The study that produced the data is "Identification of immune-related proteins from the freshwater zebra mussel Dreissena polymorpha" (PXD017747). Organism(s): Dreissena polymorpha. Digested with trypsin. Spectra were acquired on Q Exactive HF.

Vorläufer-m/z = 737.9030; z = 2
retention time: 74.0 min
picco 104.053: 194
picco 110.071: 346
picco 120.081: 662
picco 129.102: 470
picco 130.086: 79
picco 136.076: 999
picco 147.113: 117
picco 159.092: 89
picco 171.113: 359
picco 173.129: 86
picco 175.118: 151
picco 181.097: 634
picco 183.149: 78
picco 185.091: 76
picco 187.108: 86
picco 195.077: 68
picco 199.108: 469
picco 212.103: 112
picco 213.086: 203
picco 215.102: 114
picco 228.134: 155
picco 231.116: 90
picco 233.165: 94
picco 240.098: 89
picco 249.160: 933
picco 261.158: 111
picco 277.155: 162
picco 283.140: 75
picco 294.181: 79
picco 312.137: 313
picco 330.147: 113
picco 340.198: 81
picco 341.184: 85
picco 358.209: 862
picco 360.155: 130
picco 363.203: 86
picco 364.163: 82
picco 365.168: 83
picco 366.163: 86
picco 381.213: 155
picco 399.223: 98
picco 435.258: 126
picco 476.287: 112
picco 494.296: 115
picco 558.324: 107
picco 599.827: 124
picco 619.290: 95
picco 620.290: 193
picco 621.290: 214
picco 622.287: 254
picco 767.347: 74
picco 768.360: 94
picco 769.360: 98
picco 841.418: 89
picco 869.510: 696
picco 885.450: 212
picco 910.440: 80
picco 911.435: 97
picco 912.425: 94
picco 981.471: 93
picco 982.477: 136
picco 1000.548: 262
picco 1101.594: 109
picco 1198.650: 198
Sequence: YIPTMPTISIPNK - almost certain, 99%
Mods: none
Chemical formula: C68H111N15O19S
Theoretical neutral mass: 1473.7901 Da
Precursor mass error: +0.9 ppm
Intensity explained: 48%
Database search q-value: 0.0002
From protein: VWFD domain-containing protein (DPMN_085264, A0A9D3YFR2)
Location: 3122-3134
Precursor neutral mass: 1473.791 Da
Stretches of unproven order: Y1-I2, P6-I8, S9-I10
Annotated peaks: {"104.053": "M immonium", "129.102": "y1-H2O", "130.086": "y1-NH3", "136.076": "Y immonium", "147.113": "y1", "249.160": "a2", "261.158": "y2", "277.155": "b2", "312.137": "int. PTM-H2O", "330.147": "int. PTM", "340.198": "y3-H2O", "341.184": "y3-NH3", "358.209": "y3", "399.223": "int. PTIS", "435.258": "y8^2", "558.324": "y5", "599.827": "y11^2", "869.510": "y8", "1000.548": "y9", "1101.594": "y10", "1198.650": "y11"}